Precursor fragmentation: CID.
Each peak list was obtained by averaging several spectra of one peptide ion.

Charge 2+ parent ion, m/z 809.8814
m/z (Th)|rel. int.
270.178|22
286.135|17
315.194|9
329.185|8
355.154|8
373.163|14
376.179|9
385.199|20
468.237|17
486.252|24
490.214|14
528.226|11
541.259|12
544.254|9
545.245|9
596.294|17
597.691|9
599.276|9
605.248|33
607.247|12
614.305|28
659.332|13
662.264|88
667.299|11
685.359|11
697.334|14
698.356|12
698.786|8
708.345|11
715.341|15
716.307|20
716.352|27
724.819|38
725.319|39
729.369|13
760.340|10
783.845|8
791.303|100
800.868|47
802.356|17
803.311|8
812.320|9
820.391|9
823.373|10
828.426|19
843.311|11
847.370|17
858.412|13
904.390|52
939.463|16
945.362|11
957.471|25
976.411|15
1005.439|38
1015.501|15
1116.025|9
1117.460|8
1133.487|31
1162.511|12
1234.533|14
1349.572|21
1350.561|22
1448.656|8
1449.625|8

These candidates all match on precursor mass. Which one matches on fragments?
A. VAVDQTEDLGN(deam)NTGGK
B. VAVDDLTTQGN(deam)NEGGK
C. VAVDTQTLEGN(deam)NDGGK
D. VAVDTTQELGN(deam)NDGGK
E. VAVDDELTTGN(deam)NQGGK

Select C (VAVDTQTLEGN(deam)NDGGK). The b and y ions that match come to 10 for A, 7 for B, 20 for C, 16 for D and 7 for E.

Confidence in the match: 85%
Close rivals: VAVDTQTLEGNN(deam)DGGK (confidence 10%)
Fragment annotation, assuming the first: 270.178 (b3) | 286.135 (int(AVD)) | 376.179 (y4) | 385.199 (b4) | 468.237 (b5-H2O) | 486.252 (b5) | 490.214 (y5) | 596.294 (b6-H2O) | 605.248 (y6) | 614.305 (b6) | 662.264 (y7) | 697.334 (b7-H2O) | 715.341 (b7) | 716.307 (y14-NH3++) | 724.819 (y14++) | 725.319 (y14++ iso1) | 760.340 (y15++) | 791.303 (y8) | 800.868 (parent-H2O++) | 828.426 (b8) | 904.390 (y9) | 939.463 (b9-H2O) | 957.471 (b9) | 1005.439 (y10) | 1133.487 (y11) | 1234.533 (y12) | 1349.572 (y13) | 1350.561 (y13 iso1) | 1448.656 (y14)